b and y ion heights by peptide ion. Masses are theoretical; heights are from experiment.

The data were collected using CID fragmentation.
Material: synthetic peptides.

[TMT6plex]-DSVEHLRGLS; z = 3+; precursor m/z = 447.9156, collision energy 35
219.13 <2> [y2]
273.17 <4> [y5++]
341.70 <85> [y6++]
345.20 <48> [b1]
399.20 <88> [b5++]
406.22 <11> [y7++]
432.26 <73> [y4]
455.76 <5> [y8++]
499.27 <56> [y9++]
531.30 <57> [b3]
533.80 <18> [b7++]
545.34 <100> [y5]
562.31 <24> [b8++]
618.85 <45> [b9++]
660.34 <77> [b4]
682.40 <42> [y6]
797.40 <2> [b5]
811.44 <8> [y7]

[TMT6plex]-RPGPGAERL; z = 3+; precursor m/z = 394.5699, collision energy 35
288.20 <20> [y2]
321.68 <60> [y6++]
383.23 <40> [b6++]
447.75 <100> [b7++]
545.30 <60> [y5]
642.36 <20> [y6]

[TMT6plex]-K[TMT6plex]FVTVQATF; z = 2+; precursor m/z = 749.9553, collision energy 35
267.13 <2> [y2]
466.23 <2> [y4]
467.81 <12> [b4++]
517.34 <16> [b5++]
581.37 <90> [b6++]
587.43 <4> [b1]
616.89 <100> [b7++]
667.42 <89> [b8++]
734.50 <3> [b2]
833.56 <8> [b3]
934.61 <6> [b4]
1033.68 <13> [b5]
1161.74 <5> [b6]
1232.78 <3> [b7]

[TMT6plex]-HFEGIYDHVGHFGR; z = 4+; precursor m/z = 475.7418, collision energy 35
175.12 <1> [y1]
232.14 <2> [y2]
257.65 <6> [b2++]
258.64 <8> [y4++]
270.48 <1> [y7+++]
287.15 <6> [y5++]
308.82 <14> [y8+++]
322.17 <42> [b3++]
336.68 <15> [y6++]
350.68 <24> [b4++]
363.17 <6> [y9+++]
367.23 <44> [b1]
379.21 <9> [y3]
400.87 <12> [y10+++]
405.21 <40> [y7++]
407.23 <9> [b5++]
410.20 <37> [b8+++]
419.88 <9> [y11+++]
443.23 <13> [b9+++]
462.23 <7> [b10+++]
462.73 <18> [y8++]
488.76 <2> [b6++]
507.92 <4> [b11+++]
511.91 <12> [y13+++]
514.30 <11> [b2]
516.27 <9> [y4]
544.26 <56> [y9++]
546.27 <35> [b7++]
573.29 <53> [y5]
575.95 <3> [b13+++]
600.80 <21> [y10++]
614.80 <28> [b8++]
629.31 <100> [y11++]
643.34 <7> [b3]
664.34 <2> [b9++]
672.36 <10> [y6]
692.85 <3> [b10++]
693.83 <17> [y12++]
700.36 <13> [b4]
761.38 <1> [b11++]
767.37 <1> [y13++]
809.42 <2> [y7]
813.45 <6> [b5]
1091.54 <4> [b7]

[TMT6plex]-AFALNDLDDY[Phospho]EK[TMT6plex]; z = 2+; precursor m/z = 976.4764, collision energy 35
301.21 <12> [b1]
376.28 <44> [y1]
448.28 <29> [b2]
505.32 <10> [y2]
519.31 <30> [b3]
546.25 <5> [y6++]
632.40 <25> [b4]
660.78 <5> [y8++]
717.32 <8> [y9++]
746.44 <19> [b5]
748.35 <59> [y3]
752.84 <2> [y10++]
826.38 <5> [y11++]
861.47 <100> [b6]
863.37 <74> [y4]
1089.58 <51> [b8]
1091.49 <77> [y6]
1204.60 <48> [b9]
1206.51 <24> [y7]
1320.56 <22> [y8]
1433.64 <14> [y9]
1447.63 <6> [b10]
1504.68 <15> [y10]
1576.68 <18> [b11]
1651.75 <10> [y11]

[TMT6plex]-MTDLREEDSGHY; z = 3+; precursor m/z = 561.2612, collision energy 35
319.14 <2> [y2]
423.74 <1> [b5++]
462.26 <11> [b2]
463.19 <15> [y4]
488.26 <1> [b6++]
553.25 <100> [y9++]
577.29 <77> [b3]
578.22 <16> [y5]
610.29 <12> [b8++]
610.76 <9> [y10++]
682.32 <24> [b10++]
707.26 <1> [y6]
750.85 <13> [b11++]

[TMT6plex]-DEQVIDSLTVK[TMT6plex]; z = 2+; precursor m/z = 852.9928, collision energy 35
345.20 <67> [b1]
376.28 <37> [y1]
474.24 <11> [b2]
475.34 <19> [y2]
576.39 <22> [y3]
602.30 <15> [b3]
689.48 <11> [y4]
701.37 <26> [b4]
776.51 <100> [y5]
814.45 <22> [b5]
891.53 <22> [y6]
929.48 <93> [b6]
1004.62 <26> [y7]
1016.51 <7> [b7]
1103.69 <11> [y8]
1129.59 <11> [b8]
1230.64 <7> [b9]
1231.75 <11> [y9]
1329.71 <11> [b10]
1360.79 <74> [y10]